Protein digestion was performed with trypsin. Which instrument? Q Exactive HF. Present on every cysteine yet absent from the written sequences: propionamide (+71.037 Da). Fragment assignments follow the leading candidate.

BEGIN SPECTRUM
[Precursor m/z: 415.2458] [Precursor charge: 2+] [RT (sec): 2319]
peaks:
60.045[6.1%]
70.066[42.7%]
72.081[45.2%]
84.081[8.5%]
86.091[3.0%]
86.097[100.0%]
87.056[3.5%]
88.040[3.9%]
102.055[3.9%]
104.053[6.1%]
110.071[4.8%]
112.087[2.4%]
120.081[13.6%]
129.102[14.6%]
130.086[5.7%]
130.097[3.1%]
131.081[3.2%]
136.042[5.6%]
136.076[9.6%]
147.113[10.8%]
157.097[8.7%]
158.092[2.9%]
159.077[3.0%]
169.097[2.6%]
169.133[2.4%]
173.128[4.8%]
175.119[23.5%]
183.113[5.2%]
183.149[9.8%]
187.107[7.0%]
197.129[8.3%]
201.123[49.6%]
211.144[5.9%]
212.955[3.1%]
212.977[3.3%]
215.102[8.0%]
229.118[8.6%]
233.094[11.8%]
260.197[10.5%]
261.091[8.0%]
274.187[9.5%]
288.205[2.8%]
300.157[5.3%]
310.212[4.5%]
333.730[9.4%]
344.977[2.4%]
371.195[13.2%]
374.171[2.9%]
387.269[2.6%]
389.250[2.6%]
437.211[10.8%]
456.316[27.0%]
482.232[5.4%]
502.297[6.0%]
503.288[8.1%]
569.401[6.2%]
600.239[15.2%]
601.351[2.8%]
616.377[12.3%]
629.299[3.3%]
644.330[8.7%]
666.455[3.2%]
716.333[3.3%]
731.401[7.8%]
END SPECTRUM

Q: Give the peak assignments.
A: 147.113 -> y(1) +K, 260.197 -> y(2) +I, 456.316 -> y(4) +PV, 569.401 -> y(5) +I, 666.455 -> y(6) +P, 333.730 -> y(6)++, 261.091 -> b(2) +M(diox)P, 374.171 -> b(3) +I, 129.102 -> y(1)-H2O, 130.086 -> y(1)-NH3, 136.042 -> a(1), 233.094 -> a(2), 169.133 -> internal-PV-CO, 183.149 -> internal-PI-CO, 197.129 -> internal-PV, 211.144 -> internal-PI, 310.212 -> internal-IPV, 70.066 -> P immonium, 72.081 -> V immonium, 84.081 -> K-NH3 immonium, 86.097 -> L/I immonium, 104.053 -> M immonium

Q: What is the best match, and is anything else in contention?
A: M(diox)PIPVIK
Confidence in the match: highly likely, 90%

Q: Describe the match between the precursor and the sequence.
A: The calculated value is m/z 415.2462, and the resulting error is -1.0 ppm.